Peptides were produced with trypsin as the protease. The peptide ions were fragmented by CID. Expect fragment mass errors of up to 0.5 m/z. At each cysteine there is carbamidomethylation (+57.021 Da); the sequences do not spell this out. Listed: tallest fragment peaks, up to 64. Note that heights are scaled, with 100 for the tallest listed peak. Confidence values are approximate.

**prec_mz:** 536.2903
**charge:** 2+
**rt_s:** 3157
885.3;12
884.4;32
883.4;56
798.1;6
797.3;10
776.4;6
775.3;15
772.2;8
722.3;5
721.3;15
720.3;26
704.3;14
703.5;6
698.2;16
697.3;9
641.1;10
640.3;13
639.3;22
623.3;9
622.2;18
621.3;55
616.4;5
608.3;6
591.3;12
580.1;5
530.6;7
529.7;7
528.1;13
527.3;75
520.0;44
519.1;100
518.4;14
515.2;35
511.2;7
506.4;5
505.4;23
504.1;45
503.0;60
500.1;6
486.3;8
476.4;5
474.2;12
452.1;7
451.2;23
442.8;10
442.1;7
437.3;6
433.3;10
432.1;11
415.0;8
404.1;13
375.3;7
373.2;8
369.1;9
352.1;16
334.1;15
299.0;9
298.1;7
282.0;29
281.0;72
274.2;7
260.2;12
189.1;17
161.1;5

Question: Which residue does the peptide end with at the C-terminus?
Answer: K, that is, lysine.

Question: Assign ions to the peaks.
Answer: 161.1 [a2] | 189.1 [b2] | 260.2 [y2] | 334.1 [b3-H2O] | 352.1 [b3] | 375.3 [y3] | 442.1 [y7^2] | 451.2 [b4] | 452.1 [b4 isotope] | 474.2 [y4] | 527.3 [precursor-H2O^2] | 580.1 [b5-H2O] | 621.3 [y5] | 622.2 [y5 isotope] | 697.3 [b6] | 720.3 [y6] | 721.3 [y6 isotope] | 883.4 [y7] | 884.4 [y7 isotope]

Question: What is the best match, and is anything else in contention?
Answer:
* TSYVFVDLK, 0.99

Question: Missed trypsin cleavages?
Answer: There are none.

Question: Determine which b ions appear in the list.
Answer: b2, b3, b4 and b6.